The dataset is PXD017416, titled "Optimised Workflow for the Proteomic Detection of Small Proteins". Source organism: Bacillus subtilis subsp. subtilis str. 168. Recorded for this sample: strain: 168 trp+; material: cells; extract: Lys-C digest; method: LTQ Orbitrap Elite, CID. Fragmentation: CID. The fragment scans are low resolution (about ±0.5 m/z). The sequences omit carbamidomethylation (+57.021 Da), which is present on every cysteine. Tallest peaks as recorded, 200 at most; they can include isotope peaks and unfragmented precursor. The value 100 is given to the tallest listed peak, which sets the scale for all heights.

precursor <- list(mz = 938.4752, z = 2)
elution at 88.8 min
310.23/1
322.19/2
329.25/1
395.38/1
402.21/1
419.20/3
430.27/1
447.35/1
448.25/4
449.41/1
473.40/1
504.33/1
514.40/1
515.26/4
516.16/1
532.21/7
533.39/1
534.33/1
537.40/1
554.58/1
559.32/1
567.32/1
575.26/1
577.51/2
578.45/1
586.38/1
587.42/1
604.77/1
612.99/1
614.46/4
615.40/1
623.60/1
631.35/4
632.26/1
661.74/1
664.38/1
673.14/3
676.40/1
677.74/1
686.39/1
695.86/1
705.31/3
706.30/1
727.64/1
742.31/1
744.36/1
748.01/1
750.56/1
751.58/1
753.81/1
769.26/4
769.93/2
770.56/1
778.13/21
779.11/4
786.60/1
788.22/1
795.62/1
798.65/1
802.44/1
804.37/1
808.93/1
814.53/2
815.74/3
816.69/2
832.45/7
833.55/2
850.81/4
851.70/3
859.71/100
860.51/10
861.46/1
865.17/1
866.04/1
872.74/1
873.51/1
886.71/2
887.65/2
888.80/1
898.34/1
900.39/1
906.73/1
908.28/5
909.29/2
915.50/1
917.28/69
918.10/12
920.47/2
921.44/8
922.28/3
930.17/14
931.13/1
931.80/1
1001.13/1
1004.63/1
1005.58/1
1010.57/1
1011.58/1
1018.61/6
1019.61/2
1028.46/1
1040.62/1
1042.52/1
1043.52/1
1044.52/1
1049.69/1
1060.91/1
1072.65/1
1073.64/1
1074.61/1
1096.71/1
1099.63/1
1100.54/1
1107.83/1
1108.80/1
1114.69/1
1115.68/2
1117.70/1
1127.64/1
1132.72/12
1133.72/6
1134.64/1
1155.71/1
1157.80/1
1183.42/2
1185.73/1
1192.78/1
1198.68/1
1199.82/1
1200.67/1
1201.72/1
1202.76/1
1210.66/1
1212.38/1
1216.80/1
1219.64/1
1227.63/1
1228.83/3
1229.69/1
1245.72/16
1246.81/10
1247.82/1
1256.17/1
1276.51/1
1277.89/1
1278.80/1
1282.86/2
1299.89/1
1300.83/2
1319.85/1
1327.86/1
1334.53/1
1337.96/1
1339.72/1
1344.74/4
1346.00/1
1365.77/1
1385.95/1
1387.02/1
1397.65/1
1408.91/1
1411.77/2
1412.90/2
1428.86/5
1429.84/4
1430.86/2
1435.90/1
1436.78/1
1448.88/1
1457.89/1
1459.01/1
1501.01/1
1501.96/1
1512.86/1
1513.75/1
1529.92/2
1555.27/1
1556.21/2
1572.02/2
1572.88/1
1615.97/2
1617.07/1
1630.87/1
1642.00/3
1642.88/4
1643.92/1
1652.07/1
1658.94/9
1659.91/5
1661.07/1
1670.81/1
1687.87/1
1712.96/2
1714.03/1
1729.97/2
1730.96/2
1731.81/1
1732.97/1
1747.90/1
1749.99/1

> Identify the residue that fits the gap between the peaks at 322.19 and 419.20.
The spacing of 97.01 matches proline (P), whose residue mass is 97.05.

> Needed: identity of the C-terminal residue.
Lysine, K.

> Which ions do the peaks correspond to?
322.19 → b2
419.20 → b3
448.25 → y4
449.41 → y4 13C
515.26 → b4-NH3
516.16 → b4-NH3 13C
532.21 → b4
533.39 → b4 13C
631.35 → b5
632.26 → b5 13C
673.14 → y12²⁺
778.13 → y14²⁺
832.45 → y7
833.55 → y7 13C
859.71 → y15²⁺
1018.61 → y9
1019.61 → y9 13C
1115.68 → y10-NH3
1132.72 → y10
1133.72 → y10 13C
1228.83 → y11-NH3
1229.69 → y11-NH3 13C
1245.72 → y11
1246.81 → y11 13C
1344.74 → y12
1411.77 → b12-NH3
1412.90 → b12-NH3 13C
1428.86 → b12
1429.84 → b12 13C
1642.00 → b14-NH3
1658.94 → b14
1659.91 → b14 13C
1729.97 → b15
1730.96 → b15 13C

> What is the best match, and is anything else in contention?
- (+43.01)-DYPLVINGERVETEAK: 85%

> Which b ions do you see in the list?
b2, b3, b4, b5, b12, b14 and b15.

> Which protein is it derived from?
1-pyrroline-5-carboxylate dehydrogenase 2 (putC, P94391), residues 36 to 51.